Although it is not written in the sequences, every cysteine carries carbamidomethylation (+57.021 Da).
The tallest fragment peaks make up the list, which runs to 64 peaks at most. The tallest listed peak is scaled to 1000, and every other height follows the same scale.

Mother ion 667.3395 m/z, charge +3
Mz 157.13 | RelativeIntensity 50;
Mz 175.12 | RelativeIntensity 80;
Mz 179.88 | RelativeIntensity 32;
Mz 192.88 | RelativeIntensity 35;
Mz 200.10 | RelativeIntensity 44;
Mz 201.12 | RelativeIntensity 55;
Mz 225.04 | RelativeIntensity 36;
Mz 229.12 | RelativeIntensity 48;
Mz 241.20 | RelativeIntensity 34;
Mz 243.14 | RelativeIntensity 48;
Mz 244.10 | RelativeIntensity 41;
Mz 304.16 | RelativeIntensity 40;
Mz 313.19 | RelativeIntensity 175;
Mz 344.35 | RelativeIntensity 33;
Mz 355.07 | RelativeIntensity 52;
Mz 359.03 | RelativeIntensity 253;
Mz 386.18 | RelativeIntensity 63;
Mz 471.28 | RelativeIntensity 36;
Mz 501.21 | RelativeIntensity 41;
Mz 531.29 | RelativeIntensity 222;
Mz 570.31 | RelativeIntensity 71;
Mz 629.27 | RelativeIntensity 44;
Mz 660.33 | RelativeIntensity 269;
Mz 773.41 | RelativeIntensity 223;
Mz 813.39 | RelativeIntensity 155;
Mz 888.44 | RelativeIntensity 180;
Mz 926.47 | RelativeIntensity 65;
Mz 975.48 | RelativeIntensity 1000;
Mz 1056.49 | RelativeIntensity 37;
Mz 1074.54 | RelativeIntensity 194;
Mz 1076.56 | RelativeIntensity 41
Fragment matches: 175.12 y1, 304.16 y2, 531.29 y4, 660.33 y5, 773.41 y6, 888.44 y7, 975.48 y8, 1074.54 y9, 313.19 b3, 570.31 b5, 813.39 b7, 926.47 b8, 157.13 a2, 200.10 internal AQ, 201.12 internal DL-CO, 229.12 internal DL, 243.14 internal LE, 386.18 internal AQW, 501.21 internal WAQD
Possible peptides:
1) LAQWAQDLVSDLENLER [high]
Mods: none | Molecular formula: C87H138N24O30 | Calculated mass: 1999.0011 Da | Mass error: -2.2 ppm | Cleavages seen: 11 of 16 | Residues whose order the peaks leave open: L1-Q3, W4-A5, Q6-D7, N14-L15

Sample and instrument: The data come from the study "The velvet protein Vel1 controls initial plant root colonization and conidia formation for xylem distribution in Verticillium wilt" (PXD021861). Material from Verticillium dahliae JR2 was analysed. Peptides were generated by digestion with trypsin. Spectra were acquired on Q Exactive HF. Processing: isotope clusters collapsed and converted to charge 1; other peaks left as measured.